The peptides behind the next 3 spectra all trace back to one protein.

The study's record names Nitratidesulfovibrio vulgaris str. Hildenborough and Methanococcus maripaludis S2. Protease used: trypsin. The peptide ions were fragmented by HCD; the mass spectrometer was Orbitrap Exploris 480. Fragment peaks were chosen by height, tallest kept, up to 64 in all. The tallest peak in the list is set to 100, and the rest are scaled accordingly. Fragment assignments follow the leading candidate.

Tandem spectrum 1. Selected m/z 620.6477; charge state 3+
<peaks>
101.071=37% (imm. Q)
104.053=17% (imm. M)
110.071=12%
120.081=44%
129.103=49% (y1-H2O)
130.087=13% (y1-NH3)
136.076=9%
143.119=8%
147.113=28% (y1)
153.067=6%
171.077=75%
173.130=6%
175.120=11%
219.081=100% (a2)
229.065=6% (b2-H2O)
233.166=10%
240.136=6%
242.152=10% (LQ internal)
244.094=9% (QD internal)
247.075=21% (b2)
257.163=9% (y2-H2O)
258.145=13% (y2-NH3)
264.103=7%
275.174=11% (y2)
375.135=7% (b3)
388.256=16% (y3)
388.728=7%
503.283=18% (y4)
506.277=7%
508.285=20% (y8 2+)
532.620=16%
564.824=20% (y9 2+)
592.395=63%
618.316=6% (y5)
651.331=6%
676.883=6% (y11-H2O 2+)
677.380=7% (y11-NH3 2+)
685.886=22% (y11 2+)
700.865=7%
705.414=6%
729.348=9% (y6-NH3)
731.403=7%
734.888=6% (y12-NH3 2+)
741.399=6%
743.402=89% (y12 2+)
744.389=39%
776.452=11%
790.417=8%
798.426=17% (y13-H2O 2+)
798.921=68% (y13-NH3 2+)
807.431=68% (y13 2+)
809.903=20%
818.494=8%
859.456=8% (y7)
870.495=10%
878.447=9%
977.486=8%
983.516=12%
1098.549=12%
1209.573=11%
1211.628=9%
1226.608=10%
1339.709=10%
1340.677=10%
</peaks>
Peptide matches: {"DMQDELLRLQDDLQK": 0.99}

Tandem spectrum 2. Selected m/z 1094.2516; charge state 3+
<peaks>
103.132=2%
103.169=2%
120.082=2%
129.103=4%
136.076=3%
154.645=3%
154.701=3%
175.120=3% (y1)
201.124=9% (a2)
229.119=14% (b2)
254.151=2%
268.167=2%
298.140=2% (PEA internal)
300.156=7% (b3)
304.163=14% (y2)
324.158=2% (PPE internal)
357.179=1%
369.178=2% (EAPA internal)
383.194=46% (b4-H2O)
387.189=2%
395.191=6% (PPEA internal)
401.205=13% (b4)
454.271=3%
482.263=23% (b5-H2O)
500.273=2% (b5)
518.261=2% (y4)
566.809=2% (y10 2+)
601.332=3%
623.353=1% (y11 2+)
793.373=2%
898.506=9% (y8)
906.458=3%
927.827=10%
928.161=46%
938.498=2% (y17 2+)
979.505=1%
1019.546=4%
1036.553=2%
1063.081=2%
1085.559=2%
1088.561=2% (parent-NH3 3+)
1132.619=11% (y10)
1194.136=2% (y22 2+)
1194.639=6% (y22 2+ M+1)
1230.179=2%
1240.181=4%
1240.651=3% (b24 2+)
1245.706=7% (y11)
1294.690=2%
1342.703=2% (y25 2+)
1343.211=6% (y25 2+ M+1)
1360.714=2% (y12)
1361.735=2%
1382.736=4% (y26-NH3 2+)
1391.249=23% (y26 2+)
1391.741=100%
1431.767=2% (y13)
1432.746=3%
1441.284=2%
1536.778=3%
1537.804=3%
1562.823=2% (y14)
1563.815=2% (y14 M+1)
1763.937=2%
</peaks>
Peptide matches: {"DIATVPPEAPATELISLMADLPHPLAVVDER": 0.99}

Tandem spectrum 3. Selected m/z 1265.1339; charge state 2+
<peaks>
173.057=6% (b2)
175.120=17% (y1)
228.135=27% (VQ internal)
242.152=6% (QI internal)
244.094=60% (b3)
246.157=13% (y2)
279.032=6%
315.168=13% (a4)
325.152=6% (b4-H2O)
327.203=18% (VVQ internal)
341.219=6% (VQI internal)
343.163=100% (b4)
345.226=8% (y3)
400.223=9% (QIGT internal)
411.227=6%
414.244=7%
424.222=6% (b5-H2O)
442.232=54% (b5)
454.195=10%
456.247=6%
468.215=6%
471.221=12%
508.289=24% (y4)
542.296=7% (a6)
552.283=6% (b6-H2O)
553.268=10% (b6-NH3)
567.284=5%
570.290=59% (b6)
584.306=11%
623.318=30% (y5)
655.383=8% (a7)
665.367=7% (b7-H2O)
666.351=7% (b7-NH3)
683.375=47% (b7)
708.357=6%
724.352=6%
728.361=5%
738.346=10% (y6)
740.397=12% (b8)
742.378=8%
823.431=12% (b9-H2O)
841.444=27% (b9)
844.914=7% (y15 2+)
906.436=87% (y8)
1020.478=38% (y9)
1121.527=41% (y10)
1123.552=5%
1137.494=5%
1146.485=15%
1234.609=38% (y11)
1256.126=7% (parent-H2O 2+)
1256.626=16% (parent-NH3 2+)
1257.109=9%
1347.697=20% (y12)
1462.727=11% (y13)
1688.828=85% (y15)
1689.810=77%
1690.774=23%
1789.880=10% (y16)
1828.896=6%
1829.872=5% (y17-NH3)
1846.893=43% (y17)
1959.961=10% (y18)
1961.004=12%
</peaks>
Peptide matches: {"DGAVVQIGTPEDILTNPADDYVAR": 0.99}

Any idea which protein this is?
Glycine/betaine/L-proline ABC transporter, ATP binding protein (DVU_2299, Q729Q1, Nitratidesulfovibrio vulgaris).

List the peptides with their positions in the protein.
DMQDELLRLQDDLQK (201-215), DGAVVQIGTPEDILTNPADDYVAR (239-262), DIATVPPEAPATELISLMADLPHPLAVVDER (344-374).

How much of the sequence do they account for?
18% (70 of 397 residues).